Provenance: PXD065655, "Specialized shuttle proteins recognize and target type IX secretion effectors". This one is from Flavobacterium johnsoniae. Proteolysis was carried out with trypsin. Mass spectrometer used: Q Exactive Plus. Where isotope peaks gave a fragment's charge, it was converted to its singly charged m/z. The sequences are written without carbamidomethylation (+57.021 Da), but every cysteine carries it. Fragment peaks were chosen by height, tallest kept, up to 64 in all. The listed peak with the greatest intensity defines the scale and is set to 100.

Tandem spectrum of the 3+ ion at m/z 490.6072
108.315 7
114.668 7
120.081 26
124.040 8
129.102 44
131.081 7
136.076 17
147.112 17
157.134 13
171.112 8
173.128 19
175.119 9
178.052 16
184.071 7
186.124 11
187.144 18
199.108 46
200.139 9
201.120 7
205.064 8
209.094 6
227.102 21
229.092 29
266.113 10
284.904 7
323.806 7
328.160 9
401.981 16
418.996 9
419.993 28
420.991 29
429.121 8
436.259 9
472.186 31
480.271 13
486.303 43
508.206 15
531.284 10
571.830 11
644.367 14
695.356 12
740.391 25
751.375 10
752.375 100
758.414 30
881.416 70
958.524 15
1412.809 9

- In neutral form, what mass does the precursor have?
  Applying (m/z − 1.00728) × 3 yields 1468.800 Da.

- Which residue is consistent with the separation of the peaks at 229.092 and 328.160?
  The gap comes to 99.068. The residue that fits is valine (V), residue mass 99.068.

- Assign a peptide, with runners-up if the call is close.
  NNVALSLNSAPNKK
Assignment confidence: 99%
Other candidates: n/a

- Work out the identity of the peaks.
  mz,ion
147.112,y1
486.303,y4
644.367,y6
758.414,y7
436.259,y8^2+
958.524,y9
571.830,y11^2+
229.092,b2
328.160,b3
129.102,y1-H2O
740.391,y7-H2O

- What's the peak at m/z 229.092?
  m/z 229.092 corresponds to b2, i.e. the first 2 residues (NN), charge 1+.

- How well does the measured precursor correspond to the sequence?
  The calculated m/z equals 490.6072; accordingly, the error equals 0.0 ppm.